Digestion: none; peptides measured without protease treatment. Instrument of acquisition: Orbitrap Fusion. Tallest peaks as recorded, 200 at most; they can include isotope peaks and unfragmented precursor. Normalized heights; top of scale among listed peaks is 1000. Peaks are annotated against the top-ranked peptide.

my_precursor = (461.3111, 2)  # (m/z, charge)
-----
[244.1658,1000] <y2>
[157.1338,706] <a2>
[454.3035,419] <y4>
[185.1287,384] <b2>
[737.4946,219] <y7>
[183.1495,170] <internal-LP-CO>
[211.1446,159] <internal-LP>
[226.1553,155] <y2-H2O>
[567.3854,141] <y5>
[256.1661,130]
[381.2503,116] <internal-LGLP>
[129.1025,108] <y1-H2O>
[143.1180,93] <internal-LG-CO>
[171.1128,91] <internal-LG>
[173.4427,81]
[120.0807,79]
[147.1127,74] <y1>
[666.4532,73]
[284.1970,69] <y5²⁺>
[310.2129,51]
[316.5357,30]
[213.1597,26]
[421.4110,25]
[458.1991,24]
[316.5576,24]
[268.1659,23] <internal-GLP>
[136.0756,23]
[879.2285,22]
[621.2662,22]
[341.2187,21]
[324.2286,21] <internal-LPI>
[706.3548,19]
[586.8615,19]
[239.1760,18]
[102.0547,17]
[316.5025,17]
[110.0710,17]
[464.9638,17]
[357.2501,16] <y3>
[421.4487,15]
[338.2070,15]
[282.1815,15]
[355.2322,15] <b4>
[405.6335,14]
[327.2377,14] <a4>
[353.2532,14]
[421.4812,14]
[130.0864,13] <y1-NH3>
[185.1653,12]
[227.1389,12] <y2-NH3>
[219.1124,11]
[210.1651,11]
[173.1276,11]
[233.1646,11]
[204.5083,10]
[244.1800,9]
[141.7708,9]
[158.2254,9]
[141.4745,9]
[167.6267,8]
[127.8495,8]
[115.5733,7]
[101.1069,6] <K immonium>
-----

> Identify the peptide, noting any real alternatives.
#1 IALGLPIPK (very high)

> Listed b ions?
b2 and b4.